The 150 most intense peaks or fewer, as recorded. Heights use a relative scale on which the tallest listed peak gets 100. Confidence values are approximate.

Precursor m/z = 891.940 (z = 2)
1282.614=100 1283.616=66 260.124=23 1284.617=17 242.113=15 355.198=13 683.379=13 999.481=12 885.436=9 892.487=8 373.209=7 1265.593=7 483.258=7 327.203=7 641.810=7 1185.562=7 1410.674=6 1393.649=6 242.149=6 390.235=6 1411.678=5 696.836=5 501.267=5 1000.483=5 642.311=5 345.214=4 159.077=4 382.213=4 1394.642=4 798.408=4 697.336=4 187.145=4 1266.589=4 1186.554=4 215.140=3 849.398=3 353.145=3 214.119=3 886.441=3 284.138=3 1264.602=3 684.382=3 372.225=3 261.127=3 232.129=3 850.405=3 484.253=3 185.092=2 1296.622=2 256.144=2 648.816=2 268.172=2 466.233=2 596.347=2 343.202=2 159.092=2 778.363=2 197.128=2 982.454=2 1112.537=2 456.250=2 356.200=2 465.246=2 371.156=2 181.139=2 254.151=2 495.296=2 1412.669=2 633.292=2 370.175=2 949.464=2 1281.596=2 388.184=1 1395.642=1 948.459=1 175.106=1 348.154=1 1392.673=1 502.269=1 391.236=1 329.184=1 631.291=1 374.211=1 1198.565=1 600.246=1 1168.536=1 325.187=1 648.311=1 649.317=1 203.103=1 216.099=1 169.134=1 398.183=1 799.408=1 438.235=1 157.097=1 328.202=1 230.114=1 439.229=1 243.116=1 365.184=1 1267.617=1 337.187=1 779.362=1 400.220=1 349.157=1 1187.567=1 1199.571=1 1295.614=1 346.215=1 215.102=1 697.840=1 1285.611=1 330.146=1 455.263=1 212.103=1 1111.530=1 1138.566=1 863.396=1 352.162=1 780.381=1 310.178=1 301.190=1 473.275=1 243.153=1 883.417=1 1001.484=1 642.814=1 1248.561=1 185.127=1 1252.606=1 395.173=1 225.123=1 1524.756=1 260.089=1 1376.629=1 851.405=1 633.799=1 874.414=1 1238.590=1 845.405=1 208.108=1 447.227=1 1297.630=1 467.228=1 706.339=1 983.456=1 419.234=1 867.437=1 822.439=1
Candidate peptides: {"TGTLQPWNSDSTLNSR[Label:13C(6)]": "99%"}
Modified residues: a heavy SILAC label on R16
Molecular formula: C68[13C]6H117N23O28
Monoisotopic mass: 1781.8640 Da
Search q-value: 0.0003
From protein: Rac GTPase-activating protein 1 (RACGAP1, Q9H0H5)
Position in protein: 249-264
Taxon: Homo sapiens
Marked peaks:
m/z 159.077: b2
m/z 159.092: Imm-W
m/z 181.139: y1
m/z 187.145: TL-CO internal
m/z 197.128: TL-H2O internal
m/z 215.140: TL internal
m/z 232.129: a3
m/z 242.113: b3-H2O
m/z 242.149: LQ internal
m/z 243.116: b3-H2O+i
m/z 243.153: LQ internal+i
m/z 256.144: PW-CO internal
m/z 260.124: b3
m/z 261.127: b3+i
m/z 268.172: y2
m/z 284.138: PW internal
m/z 329.184: TLN internal
m/z 345.214: a4
m/z 346.215: a4+i
m/z 355.198: b4-H2O
m/z 356.200: b4-H2O+i
m/z 365.184: y3-NH3
m/z 373.209: b4
m/z 374.211: b4+i
m/z 382.213: y3
m/z 398.183: PWN internal
m/z 400.220: GTLQ internal
m/z 473.275: a5
m/z 483.258: b5-H2O
m/z 495.296: y4
m/z 501.267: b5
m/z 502.269: b5+i
m/z 596.347: y5
m/z 600.246: PWNSD internal
m/z 633.292: y11-NH3²⁺
m/z 633.799: y11-NH3²⁺+i
m/z 641.810: y11²⁺
m/z 642.311: y11²⁺+i
m/z 642.814: y11²⁺+2i
m/z 683.379: y6
m/z 684.382: y6+i
m/z 696.836: y12-H2O²⁺
m/z 697.336: y12-H2O²⁺+i
m/z 697.840: y12-H2O²⁺+2i
m/z 798.408: y7
m/z 799.408: y7+i
m/z 885.436: y8
m/z 886.441: y8+i
m/z 982.454: y9-NH3
m/z 983.456: y9-NH3+i
m/z 999.481: y9
m/z 1000.483: y9+i
m/z 1001.484: y9+2i
m/z 1168.536: y10-NH3
m/z 1185.562: y10
m/z 1264.602: y11-H2O
m/z 1265.593: y11-NH3
m/z 1266.589: y11-NH3+i
m/z 1282.614: y11
m/z 1283.616: y11+i
m/z 1284.617: y11+2i
m/z 1285.611: y11+3i
m/z 1392.673: y12-H2O
m/z 1393.649: y12-NH3
m/z 1394.642: y12-NH3+i
m/z 1395.642: y12-NH3+2i
m/z 1410.674: y12
m/z 1411.678: y12+i

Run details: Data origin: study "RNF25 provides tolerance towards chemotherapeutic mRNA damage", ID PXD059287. Sample: Homo sapiens. Conditions of this sample: strain: HAP1; material: cells; dose: 5 µM; time: 4 hours; extract: diGly (ubiquitin remnant) peptide enrichment. Digestion was done with trypsin. Note that the data were acquired on Q Exactive Plus with HCD fragmentation.